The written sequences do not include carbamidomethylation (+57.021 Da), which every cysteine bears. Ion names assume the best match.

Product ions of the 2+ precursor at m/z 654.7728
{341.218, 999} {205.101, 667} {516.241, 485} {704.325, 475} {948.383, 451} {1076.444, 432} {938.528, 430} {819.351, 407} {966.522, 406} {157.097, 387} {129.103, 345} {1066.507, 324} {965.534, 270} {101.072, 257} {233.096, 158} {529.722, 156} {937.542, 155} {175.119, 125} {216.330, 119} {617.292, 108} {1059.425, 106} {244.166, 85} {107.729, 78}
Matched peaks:
m/z 205.10: a2
m/z 516.24: y4
m/z 704.33: y6
m/z 948.38: y8
m/z 1076.44: y9
m/z 819.35: y7
m/z 101.07: immonium Q
m/z 233.10: b2
m/z 529.72: y9-18^2
m/z 617.29: y5
m/z 1059.43: y9-17
Proposed peptides: {"TMQEN(deam)STPRED": "99%"}
PTMs: deamidation on N5
Matched intensity: 50%
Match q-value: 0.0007
Source protein: Complement C1s subcomponent (C1S, P09871)
Protein's organism: Homo sapiens
Precursor neutral mass: 1307.531 Da

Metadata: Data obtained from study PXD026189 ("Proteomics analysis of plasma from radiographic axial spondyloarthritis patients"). Organism(s): Homo sapiens. Sample conditions: material: depleted plasma; treatment: adalimumab; clinical group: axial spondyloarthritis, responder. The protease here was trypsin. Run on Q Exactive HF.